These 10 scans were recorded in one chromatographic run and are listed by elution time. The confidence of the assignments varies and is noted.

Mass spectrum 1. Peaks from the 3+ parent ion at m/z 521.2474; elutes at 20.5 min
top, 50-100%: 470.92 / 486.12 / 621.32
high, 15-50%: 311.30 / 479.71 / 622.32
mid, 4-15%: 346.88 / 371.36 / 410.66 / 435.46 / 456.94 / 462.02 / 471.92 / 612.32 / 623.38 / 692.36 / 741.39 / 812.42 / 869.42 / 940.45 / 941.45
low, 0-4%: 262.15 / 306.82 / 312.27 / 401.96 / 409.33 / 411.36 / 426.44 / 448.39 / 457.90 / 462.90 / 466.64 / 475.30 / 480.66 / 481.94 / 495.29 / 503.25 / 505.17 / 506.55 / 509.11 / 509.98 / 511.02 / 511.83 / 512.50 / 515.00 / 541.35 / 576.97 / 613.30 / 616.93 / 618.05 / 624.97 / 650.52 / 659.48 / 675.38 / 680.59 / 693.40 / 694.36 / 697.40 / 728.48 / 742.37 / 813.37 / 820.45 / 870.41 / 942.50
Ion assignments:
  409.33 y3 +FSR
  621.32 y5 +PD
  311.30 y5 2+
  692.36 y6 +A
  346.88 y6 2+
  820.45 y7 +Q
  410.66 y7 2+
  475.30 y8 2+ +E
  541.35 b5
  612.32 b6 +A
  741.39 b7 +E
  371.36 b7 2+
  869.42 b8 +Q
  435.46 b8 2+
  940.45 b9 +A
  470.92 b9 2+
  462.02 b9-H2O 2+
  613.30 b6 iso1
  622.32 y5 iso1
  693.40 y6 iso1
  742.37 b7 iso1
  870.41 b8 iso1
  941.45 b9 iso1
Top candidate: KDPEAAEQAPDFSR with an M+1 precursor 99%
Modified residues: none
Bonds covered: 6 of 13
Order taken from the database: K1-A5, P10-D11, F12-R14

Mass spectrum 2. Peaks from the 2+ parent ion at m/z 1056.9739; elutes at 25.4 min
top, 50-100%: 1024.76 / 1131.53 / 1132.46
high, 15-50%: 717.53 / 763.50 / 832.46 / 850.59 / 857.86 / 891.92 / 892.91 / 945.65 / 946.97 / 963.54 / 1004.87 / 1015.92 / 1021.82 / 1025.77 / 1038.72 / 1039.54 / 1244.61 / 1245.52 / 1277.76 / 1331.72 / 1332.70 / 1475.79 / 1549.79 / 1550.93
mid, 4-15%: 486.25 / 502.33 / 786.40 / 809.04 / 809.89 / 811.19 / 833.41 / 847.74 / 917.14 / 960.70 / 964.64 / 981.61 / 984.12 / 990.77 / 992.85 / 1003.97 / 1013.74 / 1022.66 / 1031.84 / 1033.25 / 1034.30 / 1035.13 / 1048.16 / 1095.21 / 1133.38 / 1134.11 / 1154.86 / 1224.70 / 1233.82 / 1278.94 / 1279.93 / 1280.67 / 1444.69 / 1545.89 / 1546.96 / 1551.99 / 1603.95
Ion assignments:
  502.33 y4
  717.53 y6 +SQ
  832.46 y7 +D
  1131.53 y10 +PSD
  1244.61 y11 +L
  1331.72 y12 +S
  1444.69 y13 +I
  1545.89 y14 +T
  981.61 b10
  1280.67 b13 +PSD
  763.50 b8-H2O
  850.59 b9-H2O
  963.54 b10-H2O
  833.41 y7 iso1
  964.64 b10-H2O iso1
  1132.46 y10 iso1
  1245.52 y11 iso1
  1332.70 y12 iso1
  1546.96 y14 iso1
Top candidate: GM(+15.99)AAGYTISLPSDDSQHMSK with an M+1 precursor 99%
Modified residues: oxidation on M2
Bonds covered: 8 of 19
Order taken from the database: G1-Y6, P11-D13, S15-Q16, H17-K20

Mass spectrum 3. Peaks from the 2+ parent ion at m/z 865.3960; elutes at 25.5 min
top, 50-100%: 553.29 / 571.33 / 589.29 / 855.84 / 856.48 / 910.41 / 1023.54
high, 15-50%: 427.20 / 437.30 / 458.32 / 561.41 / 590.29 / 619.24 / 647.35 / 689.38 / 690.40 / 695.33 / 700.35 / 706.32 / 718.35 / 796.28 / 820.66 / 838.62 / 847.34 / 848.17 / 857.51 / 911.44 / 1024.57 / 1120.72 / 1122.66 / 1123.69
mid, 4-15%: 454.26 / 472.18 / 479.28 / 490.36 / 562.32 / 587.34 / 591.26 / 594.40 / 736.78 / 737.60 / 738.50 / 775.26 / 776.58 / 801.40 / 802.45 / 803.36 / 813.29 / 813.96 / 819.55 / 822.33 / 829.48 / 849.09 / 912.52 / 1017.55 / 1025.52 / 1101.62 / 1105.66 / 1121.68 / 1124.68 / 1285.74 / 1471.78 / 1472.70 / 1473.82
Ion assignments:
  479.28 y4
  594.40 y5 +D
  695.33 y6 +T
  796.28 y7 +T
  910.41 y8 +N
  1023.54 y9 +I
  1122.66 y10 +V
  1285.74 y11 +Y
  1471.78 y13 +AD
  706.32 b6
  819.55 b7 +I
  427.20 b4-NH3
  589.29 b5-H2O
  689.38 b6-NH3
  801.40 b7-H2O
  802.45 b7-NH3
  1017.55 b9-NH3
  855.84 prec-H2O 2+
  690.40 b6-NH3 iso1
  803.36 b7-NH3 iso1
  911.44 y8 iso1
  1024.57 y9 iso1
  1123.69 y10 iso1
Top candidate: QEADYVINTTDMSNK with an M+1 precursor 99%
Modified residues: none
Bonds covered: 9 of 14
Order taken from the database: Q1-E2, A3-D4, M12-K15

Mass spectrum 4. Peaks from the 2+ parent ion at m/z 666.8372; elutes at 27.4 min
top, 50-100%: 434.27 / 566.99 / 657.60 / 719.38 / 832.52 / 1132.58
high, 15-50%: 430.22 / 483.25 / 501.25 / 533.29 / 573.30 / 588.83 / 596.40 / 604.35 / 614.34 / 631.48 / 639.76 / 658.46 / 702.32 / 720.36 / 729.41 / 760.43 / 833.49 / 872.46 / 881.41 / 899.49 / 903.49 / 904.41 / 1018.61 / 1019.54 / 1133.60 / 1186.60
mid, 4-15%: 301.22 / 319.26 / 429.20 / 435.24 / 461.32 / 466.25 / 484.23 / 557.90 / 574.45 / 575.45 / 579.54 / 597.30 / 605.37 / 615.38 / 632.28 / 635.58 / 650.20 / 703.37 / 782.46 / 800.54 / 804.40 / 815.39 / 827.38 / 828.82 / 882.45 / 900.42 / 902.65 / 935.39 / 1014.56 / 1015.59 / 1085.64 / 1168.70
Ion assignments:
  319.26 y3 +ATK
  434.27 y4 +D
  533.29 y5 +V
  604.35 y6 +A
  719.38 y7 +N(+0.98)
  832.52 y8 +L
  903.49 y9 +A
  1018.61 y10 +D
  1132.58 y11 +N
  566.99 y11 2+
  430.22 b4
  501.25 b5 +A
  614.34 b6 +L
  729.41 b7 +N(+0.98)
  800.54 b8 +A
  899.49 b9 +V
  1014.56 b10 +D
  1085.64 b11 +A
  1186.60 b12 +T
  301.22 y3-H2O
  702.32 y7-NH3
  815.39 y8-NH3
  557.90 y11-H2O 2+
  483.25 b5-H2O
  596.40 b6-H2O
  782.46 b8-H2O
  881.41 b9-H2O
  1168.70 b12-H2O
  657.60 prec-H2O 2+
  435.24 y4 iso1
  605.37 y6 iso1
  615.38 b6 iso1
  703.37 y7-NH3 iso1
  720.36 y7 iso1
  833.49 y8 iso1
  900.42 b9 iso1
  904.41 y9 iso1
  1133.60 y11 iso1
Top candidate: SINDALN(+0.98)AVDATK 99%
Modified residues: deamidation on N7
Bonds covered: 11 of 12
Order taken from the database: S1-I2

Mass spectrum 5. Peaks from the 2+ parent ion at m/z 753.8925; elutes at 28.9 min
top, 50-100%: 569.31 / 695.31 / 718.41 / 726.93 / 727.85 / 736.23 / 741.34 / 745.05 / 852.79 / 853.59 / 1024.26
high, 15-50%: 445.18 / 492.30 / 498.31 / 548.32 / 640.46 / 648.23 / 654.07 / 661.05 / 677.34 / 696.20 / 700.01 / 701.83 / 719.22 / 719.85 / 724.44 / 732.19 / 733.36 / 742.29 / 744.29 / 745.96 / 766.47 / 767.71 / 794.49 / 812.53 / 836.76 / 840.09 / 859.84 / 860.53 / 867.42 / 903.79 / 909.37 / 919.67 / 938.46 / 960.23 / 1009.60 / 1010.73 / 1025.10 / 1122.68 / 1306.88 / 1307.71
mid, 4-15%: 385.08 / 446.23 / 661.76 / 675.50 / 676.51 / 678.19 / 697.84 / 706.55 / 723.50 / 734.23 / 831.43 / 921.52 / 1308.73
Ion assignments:
  548.32 y5
  695.31 y6 +F
  766.47 y7 +A
  867.42 y8 +T
  938.46 y9 +A
  1009.60 y10 +A
  1122.68 y11 +I
  1306.88 y13 +AL
  654.07 y13 2+
  385.08 b4
  498.31 b5 +I
  569.31 b6 +A
  640.46 b7 +A
  741.34 b8 +T
  812.53 b9 +A
  677.34 y6-H2O
  921.52 y9-NH3
  723.50 b8-H2O
  794.49 b9-H2O
  745.05 prec-H2O 2+
  696.20 y6 iso1
  742.29 b8 iso1
  1010.73 y10 iso1
  1307.71 y13 iso1
Top candidate: EAALIAATAFNTN(+0.98)AK 55%; EAALIAATAFN(+0.98)TNAK 40%
Same sequence; the site is what is uncertain.

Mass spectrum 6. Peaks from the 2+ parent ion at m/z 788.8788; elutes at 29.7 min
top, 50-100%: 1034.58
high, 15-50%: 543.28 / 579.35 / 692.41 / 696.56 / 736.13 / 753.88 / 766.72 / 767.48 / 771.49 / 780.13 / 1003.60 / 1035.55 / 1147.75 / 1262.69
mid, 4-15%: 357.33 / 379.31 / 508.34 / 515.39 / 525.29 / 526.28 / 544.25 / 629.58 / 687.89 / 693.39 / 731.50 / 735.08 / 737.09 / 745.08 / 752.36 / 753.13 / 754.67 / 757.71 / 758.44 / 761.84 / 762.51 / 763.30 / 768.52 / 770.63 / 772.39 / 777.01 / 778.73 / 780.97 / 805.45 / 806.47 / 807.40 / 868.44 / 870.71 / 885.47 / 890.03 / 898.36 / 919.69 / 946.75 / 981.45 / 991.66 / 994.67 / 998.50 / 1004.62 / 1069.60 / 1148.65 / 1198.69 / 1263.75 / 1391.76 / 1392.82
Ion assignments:
  379.31 y3 +TMK
  508.34 y4 +E
  579.35 y5 +A
  692.41 y6 +I
  805.45 y7 +I
  919.69 y8 +N
  1034.58 y9 +N(+0.98)
  1147.75 y10 +I
  1262.69 y11 +D
  1391.76 y12 +E
  696.56 y12 2+
  543.28 b5
  772.39 b7 +N(+0.98)N
  885.47 b8 +I
  998.50 b9 +I
  1069.60 b10 +A
  1198.69 b11 +E
  525.29 b5-H2O
  868.44 b8-NH3
  981.45 b9-NH3
  515.39 a5
  780.13 prec-H2O 2+
  544.25 b5 iso1
  693.39 y6 iso1
  806.47 y7 iso1
  1035.55 y9 iso1
  1148.65 y10 iso1
  1263.75 y11 iso1
  1392.82 y12 iso1
Top candidate: GQEDIN(+0.98)NIIAETMK 85%; GQEDINN(+0.98)IIAETMK 15%
Same sequence; the site is what is uncertain.
Modified residues: deamidation on N6
Bonds covered: 10 of 13
Order taken from the database: G1-Q2, T12-K14

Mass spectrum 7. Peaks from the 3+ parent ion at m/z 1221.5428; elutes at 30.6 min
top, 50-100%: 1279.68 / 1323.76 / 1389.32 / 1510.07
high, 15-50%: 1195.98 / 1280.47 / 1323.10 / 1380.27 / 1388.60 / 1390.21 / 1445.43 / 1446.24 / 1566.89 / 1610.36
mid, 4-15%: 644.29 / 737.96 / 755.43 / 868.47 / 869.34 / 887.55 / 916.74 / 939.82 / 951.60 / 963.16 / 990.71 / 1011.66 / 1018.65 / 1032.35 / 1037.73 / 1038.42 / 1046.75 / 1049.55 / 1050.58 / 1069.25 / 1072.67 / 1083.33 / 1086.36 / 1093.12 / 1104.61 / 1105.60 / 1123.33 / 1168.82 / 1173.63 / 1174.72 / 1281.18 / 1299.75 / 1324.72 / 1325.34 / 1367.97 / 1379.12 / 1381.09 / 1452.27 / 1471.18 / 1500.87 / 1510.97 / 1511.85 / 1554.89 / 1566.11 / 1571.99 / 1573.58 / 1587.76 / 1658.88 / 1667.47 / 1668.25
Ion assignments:
  1072.67 y9
  1573.58 y13
  963.16 y16 2+ +SYT
  1279.68 y21 2+
  1323.10 y22 2+ +S
  1388.60 y23 2+ +M
  1445.43 y24 2+ +I
  1510.07 y25 2+ +E
  1566.11 y26 2+ +I
  1667.47 y28 2+ +DS
  644.29 b6
  1104.61 b10
  1471.18 b25 2+
  1500.87 y25-H2O 2+
  755.43 b7-H2O
  868.47 b8-H2O
  1083.33 y18-H2O 2+ or y18-NH3 2+
  1105.60 b10 iso1
Top candidate: SQLDSIEIMSPDYEESYTEEDKTHIAEMNEK with an M+1 precursor 90%
Modified residues: none
Bonds covered: 11 of 30
Order taken from the database: S1-L3, D4-S5, P11-E15, S16-T18, E19-K22, T23-I25, A26-K31

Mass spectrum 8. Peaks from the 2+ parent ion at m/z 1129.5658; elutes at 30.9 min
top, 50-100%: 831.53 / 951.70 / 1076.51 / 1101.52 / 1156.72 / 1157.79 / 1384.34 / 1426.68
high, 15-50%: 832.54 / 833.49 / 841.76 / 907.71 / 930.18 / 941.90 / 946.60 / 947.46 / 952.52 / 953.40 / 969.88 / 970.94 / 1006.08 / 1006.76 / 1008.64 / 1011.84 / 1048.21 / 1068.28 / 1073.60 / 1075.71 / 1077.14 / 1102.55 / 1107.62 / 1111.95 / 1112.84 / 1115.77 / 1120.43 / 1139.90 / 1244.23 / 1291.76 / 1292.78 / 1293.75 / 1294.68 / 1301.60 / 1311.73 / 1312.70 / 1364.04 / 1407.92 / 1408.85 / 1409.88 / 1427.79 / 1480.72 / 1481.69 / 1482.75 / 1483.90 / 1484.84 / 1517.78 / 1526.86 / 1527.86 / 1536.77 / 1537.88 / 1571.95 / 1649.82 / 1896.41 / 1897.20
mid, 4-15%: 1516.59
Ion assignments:
  831.53 y9
  946.60 y10 +N(+0.98)
  1156.72 y12 +PL
  1293.75 y13 +H
  1407.92 y15 +GG
  1536.77 y16 +E
  1649.82 y17 +I
  1006.08 y20 2+ +TFI
  1101.52 b10
  1311.73 b12 +PL
  1426.68 b13 +N(+0.98)
  1073.60 a10
  1120.43 prec-H2O 2+
  832.54 y9 iso1
  947.46 y10 iso1
  1102.55 b10 iso1
  1157.79 y12 iso1
  1294.68 y13 iso1
  1408.85 y15 iso1
  1427.79 b13 iso1
  1537.88 y16 iso1
Top candidate: MDTFIIEGGHPLN(+0.98)GEVAISGAK with an M+1 precursor 30%

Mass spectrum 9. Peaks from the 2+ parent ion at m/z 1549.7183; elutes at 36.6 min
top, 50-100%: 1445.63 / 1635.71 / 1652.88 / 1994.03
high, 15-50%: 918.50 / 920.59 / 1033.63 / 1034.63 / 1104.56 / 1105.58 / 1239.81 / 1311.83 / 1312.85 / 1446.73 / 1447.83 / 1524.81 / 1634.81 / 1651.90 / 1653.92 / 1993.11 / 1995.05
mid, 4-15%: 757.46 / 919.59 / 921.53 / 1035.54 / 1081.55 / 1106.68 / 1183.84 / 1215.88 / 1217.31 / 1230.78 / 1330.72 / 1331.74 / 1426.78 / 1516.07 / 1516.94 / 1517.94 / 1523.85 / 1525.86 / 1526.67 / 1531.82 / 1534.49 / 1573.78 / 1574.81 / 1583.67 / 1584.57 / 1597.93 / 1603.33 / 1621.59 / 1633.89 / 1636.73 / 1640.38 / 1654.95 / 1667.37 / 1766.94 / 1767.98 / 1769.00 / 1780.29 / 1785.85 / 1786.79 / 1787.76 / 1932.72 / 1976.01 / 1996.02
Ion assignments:
  918.50 y8
  1081.55 y9 +Y
  1311.83 y11 +ET
  1426.78 y12 +D
  1523.85 y13 +P
  1651.90 y14 +Q
  1766.94 y15 +D
  1993.11 y17 +PE
  757.46 b7
  920.59 b8 +Y
  1033.63 b9 +I
  1104.56 b10 +A
  1330.72 b12 +PE
  1445.63 b13 +D
  1573.78 b14 +Q
  1785.85 b16 +PD
  1633.89 y14-H2O
  1976.01 y17-NH3
  1183.84 b11-H2O
  1312.85 b12-H2O
  1652.88 b15-H2O
  1767.98 b16-H2O
  919.59 y8 iso1
  921.53 b8 iso1
  1034.63 b9 iso1
  1105.58 b10 iso1
  1331.74 b12 iso1
  1446.73 b13 iso1
  1574.81 b14 iso1
  1653.92 b15-H2O iso1
  1769.00 b16-H2O iso1
  1786.79 b16 iso1
Top candidate: GMFNVAHYIAPEDQPDETYPMILMTGR with an M+2 precursor 90%
Modified residues: none
Bonds covered: 11 of 26
Order taken from the database: G1-H7, P11-E12, E17-T18, P20-R27

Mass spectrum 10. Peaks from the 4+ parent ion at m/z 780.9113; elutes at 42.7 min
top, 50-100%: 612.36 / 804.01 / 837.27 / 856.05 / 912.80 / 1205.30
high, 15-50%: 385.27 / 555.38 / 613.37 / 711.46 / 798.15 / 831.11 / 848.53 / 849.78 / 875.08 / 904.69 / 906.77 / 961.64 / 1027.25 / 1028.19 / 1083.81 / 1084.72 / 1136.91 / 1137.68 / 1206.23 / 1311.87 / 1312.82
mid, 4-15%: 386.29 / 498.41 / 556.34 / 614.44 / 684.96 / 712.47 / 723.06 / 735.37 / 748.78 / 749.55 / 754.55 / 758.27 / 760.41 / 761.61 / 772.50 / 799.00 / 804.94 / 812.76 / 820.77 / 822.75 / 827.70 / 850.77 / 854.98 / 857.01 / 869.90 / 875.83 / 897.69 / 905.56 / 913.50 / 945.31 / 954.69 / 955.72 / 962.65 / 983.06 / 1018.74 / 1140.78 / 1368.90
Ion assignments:
  385.27 y3 +PLR
  498.41 y4 +L
  555.38 y5 +G
  612.36 y6 +G
  711.46 y7 +V
  954.69 y9 +NE
  1312.82 y12 +NMI
  812.76 y15 2+ +VLV
  1136.91 y21 2+
  735.37 b8
  848.53 b9 +L
  748.78 b15 2+
  854.98 b17 2+ +VL
  904.69 b18 2+ +V
  961.64 b19 2+ +N
  1027.25 b20 2+ +M
  1083.81 b21 2+ +I
  1140.78 b22 2+ +N
  1205.30 b23 2+ +E
  1311.87 b26 2+ +VGG
  386.29 y3 iso1
  556.34 y5 iso1
  613.37 y6 iso1
  712.47 y7 iso1
  955.72 y9 iso1
Top candidate: EHPVTGGGLPTYGTEVLVNMINEVGGLPLR with an M+1 precursor 99%
Modified residues: none
Bonds covered: 14 of 29
Order taken from the database: E1-G8, P10-E15, V16-L17, P28-R30

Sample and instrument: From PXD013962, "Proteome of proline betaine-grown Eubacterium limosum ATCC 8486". Sample species: Eubacterium limosum. Sample conditions: strain: ATCC 8486; material: cells; medium: defined medium with 50 mM proline betaine; treatment: growth substrate proline betaine. Cleavage enzyme: trypsin. The mass spectrometer was Orbitrap Fusion. Expect fragment mass errors of up to 0.5 m/z.